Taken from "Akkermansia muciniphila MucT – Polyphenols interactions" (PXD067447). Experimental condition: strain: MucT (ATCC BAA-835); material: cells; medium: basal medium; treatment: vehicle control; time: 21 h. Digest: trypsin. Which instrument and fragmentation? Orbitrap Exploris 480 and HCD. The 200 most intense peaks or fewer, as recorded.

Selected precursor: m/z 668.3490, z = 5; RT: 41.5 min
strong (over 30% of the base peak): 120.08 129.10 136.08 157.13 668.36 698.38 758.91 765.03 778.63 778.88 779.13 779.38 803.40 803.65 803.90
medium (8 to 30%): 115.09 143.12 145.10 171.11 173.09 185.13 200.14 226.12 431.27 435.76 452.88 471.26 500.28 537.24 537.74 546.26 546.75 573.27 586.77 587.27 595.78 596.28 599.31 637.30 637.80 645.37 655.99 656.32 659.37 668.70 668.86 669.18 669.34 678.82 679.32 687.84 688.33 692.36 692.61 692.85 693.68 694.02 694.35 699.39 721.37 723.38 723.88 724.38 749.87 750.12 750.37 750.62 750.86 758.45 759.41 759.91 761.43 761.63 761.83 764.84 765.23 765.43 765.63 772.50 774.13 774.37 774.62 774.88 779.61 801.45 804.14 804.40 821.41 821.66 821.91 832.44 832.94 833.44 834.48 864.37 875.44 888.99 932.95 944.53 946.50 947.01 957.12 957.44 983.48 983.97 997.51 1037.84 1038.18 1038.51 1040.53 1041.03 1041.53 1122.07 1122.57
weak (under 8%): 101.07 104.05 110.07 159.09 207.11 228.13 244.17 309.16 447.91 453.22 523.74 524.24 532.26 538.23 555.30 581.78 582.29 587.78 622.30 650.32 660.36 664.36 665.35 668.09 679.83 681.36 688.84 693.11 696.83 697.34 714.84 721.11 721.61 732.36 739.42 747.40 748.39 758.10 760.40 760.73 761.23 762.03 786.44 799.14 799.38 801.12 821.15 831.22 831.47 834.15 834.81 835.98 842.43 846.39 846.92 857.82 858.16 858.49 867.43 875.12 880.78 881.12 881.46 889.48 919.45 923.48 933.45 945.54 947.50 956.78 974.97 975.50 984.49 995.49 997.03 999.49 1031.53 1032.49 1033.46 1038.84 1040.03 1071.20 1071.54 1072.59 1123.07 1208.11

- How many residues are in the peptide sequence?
  A total of 29 residues.

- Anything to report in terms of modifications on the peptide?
  Modifications to report: none.

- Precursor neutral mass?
  In daltons, 3336.709, from (m/z − 1.00728) × 5.

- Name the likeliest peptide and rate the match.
  NIKDQVPQTAYSTDLFAACAKQWIVDQRK (prob. 99%)

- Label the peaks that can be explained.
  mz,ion
129.10,y1-H2O
698.38,b6
136.08,immonium Y
120.08,immonium F
758.91,y13^2
759.41,y13^2 iso1
832.44,y14^2
723.38,y12^2
1040.53,y18^2
832.94,y14^2 iso1
1041.03,y18^2 iso1
758.45,y6
723.88,y12^2 iso1
599.31,b5
431.27,y3
694.02,y18^3
471.26,b4
200.14,a2
645.37,y5
1122.57,y19^2 iso1
946.50,y16^2
694.35,y18^3 iso1
699.39,b6 iso1
833.44,y14^2 iso2
759.91,y13^2 iso2
1122.07,y19^2
944.53,y7
947.01,y16^2 iso1
1041.53,y18^2 iso2
888.99,y15^2
1072.59,y8
997.03,y17^2
889.48,y15^2 iso1
101.07,immonium Q
681.36,b6-NH3
1208.11,y21^2
159.09,immonium W
228.13,b2
582.29,b5-NH3
748.39,y19^3
1123.07,y19^2 iso2
881.12,y23^3 iso1
923.48,b8
880.78,y23^3
881.46,y23^3 iso2
555.30,y14^3
1031.53,y18-H2O^2